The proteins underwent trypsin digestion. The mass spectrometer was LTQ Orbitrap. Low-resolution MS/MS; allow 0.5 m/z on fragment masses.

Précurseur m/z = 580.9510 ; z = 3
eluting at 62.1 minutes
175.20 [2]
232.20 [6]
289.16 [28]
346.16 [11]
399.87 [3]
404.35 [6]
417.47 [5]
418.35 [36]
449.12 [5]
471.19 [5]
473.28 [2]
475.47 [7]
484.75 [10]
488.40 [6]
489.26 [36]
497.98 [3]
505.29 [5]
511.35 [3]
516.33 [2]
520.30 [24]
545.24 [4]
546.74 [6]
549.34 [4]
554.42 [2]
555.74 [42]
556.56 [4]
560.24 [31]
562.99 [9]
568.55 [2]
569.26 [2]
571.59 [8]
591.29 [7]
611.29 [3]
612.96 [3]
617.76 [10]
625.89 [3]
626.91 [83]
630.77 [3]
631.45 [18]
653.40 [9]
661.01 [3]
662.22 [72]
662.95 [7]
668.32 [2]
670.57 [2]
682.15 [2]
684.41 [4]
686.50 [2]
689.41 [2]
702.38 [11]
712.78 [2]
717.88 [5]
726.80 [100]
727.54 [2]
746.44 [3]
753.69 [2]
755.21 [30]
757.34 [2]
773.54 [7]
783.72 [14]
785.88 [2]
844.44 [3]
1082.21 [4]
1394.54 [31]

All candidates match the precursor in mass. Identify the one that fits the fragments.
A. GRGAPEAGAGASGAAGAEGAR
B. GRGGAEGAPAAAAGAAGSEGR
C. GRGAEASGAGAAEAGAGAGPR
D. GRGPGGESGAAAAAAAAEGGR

D (GRGPGGESGAAAAAAAAEGGR).

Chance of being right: 99%
Ions assigned: 175.20 = y1; 232.20 = y2; 289.16 = y3; 418.35 = y4; 489.26 = y5; 560.24 = y6; 631.45 = y7; 702.38 = y8; 773.54 = y9; 844.44 = y10; 611.29 = b7; 520.30 = b13^2+; 555.74 = b14^2+; 591.29 = b15^2+; 626.91 = b16^2+; 662.22 = b17^2+; 726.80 = b18^2+; 783.72 = b20^2+; 471.19 = y5-H2O; 684.41 = y8-H2O; 511.35 = b13-H2O^2+; 617.76 = b16-H2O^2+; 653.40 = b17-H2O^2+; 717.88 = b18-H2O^2+; 746.44 = b19-H2O^2+; 484.75 = b12^2+ or y12-H2O^2+; 755.21 = b9 or b19^2+